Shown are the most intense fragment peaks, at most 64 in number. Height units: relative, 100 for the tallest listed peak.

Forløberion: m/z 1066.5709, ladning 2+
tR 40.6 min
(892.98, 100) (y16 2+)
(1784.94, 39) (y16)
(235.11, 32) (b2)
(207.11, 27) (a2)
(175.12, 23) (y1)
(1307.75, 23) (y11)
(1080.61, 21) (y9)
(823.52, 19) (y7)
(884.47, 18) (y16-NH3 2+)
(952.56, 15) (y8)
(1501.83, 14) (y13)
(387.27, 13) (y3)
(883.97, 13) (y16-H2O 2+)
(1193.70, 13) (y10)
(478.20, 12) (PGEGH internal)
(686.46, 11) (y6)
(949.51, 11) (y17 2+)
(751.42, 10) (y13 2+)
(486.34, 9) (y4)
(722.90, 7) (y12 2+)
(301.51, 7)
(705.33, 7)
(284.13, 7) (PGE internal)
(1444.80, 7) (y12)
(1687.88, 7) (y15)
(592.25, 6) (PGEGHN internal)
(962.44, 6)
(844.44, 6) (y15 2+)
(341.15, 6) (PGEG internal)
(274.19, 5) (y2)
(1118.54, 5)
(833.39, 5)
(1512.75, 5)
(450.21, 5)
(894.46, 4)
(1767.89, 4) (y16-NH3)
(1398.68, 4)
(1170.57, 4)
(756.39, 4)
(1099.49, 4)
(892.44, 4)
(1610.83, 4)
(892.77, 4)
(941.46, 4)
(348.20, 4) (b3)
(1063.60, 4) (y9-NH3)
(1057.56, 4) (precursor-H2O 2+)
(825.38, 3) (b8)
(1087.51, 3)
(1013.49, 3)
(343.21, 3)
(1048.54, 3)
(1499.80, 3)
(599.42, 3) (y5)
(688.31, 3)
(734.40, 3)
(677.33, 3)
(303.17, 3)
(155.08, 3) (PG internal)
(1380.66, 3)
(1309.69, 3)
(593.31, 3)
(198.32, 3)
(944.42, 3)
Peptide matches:
1. AYIPGEGHNLQEHSIVLVR (99%)
Precursor mass error: +4.6 ppm
Matched intensity: 81%
Bonds covered: 16 of 18
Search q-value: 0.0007
From protein: Small ribosomal subunit protein uS12 (rpsL, A0ABY6ICX0)
Location: 65-83
Observed mass: 2131.127 Da
Termini: one end was not made by the enzyme
Stretches of unproven order: A1-Y2, G5-E6

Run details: The sample was prepared from Streptomyces peucetius subsp. caesius. Peptides were produced with trypsin as the protease. The instrument was Q Exactive HF, and the fragmentation method was HCD.